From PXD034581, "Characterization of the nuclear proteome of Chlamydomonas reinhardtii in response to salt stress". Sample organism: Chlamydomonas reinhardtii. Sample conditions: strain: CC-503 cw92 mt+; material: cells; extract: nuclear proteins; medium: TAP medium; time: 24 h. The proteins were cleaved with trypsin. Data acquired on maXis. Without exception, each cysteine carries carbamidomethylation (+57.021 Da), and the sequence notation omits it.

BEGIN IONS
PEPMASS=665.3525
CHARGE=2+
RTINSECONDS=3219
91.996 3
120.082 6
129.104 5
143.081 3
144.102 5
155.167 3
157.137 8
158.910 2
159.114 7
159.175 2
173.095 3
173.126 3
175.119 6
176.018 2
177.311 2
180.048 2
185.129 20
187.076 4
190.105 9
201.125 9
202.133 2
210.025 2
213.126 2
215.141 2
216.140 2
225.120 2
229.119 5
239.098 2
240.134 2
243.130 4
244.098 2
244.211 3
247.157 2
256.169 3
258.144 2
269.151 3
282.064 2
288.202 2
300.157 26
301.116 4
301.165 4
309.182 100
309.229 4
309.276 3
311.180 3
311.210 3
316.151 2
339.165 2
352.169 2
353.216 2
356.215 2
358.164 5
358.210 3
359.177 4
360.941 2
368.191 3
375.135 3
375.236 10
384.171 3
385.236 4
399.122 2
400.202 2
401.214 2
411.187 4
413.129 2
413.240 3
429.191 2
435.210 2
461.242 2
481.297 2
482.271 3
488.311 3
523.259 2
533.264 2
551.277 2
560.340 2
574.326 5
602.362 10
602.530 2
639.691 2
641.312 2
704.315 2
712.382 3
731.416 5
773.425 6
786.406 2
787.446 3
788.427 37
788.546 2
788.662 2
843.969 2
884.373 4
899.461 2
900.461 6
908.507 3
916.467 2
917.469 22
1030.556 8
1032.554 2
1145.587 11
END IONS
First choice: LADLEGENLSLR (prob. 0.99)
Modifications: none
Formula: C56H96N16O21
Share of listed intensity explained: 33%
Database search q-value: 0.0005
Protein: CBM20 domain-containing protein (CHLRE_09g415600v5, A0A2K3DFZ3)
Protein positions: 292-303
Fragment ions: 175.119 = y1; 288.202 = y2; 375.236 = y3; 602.362 = y5; 731.416 = y6; 788.427 = y7; 917.469 = y8; 1030.556 = y9; 1145.587 = y10; 185.129 = b2; 300.157 = b3; 413.240 = b4; 358.210 = y3-NH3; 899.461 = y8-H2O; 301.116 = internal GEN; 358.164 = internal DLE